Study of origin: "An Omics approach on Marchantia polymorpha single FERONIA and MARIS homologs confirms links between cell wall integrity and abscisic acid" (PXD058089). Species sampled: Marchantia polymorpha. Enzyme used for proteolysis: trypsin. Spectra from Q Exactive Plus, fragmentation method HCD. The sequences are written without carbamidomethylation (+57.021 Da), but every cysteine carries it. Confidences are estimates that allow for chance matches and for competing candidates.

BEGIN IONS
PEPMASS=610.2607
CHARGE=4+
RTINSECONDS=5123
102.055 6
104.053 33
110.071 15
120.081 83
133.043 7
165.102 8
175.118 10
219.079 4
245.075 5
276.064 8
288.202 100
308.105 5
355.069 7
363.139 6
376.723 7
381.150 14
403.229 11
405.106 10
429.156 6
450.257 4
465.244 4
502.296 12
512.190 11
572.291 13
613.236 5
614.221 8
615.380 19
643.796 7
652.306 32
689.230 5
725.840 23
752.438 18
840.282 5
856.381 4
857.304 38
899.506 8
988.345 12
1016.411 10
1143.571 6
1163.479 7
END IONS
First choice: NEHMTEDMFCDEFHLVDLR
Confidence: high
Mods: only the fixed ones; Molecular formula: C103H152N28O35S3; Backbone bonds with an ion: 14 of 18; Protein's organism: Marchantia polymorpha; Residues whose order the peaks leave open: N1-H3, E6-D7, D11-E12
Identified fragments: y1 = 175.118; y2 = 288.202; y3 = 403.229; y4 = 502.296; y5 = 615.380; y6 = 752.438; y6(2+) = 376.723; y7 = 899.506; y7(2+) = 450.257; y9 = 1143.571; y9(2+) = 572.291; y10(2+) = 652.306; y11(2+) = 725.840; b3 = 381.150; b4 = 512.190; b5 = 613.236; b7 = 857.304; b7(2+) = 429.156; b8 = 988.345; y10-17(2+) = 643.796; b3-18 = 363.139; b7-17 = 840.282; internal-ED = 245.075; internal-CD = 276.064; internal-FC = 308.105; internal-CDE = 405.106; internal-HLVD = 465.244; imm E = 102.055; imm M = 104.053; imm H = 110.071; imm F = 120.081; imm C(cam) = 133.043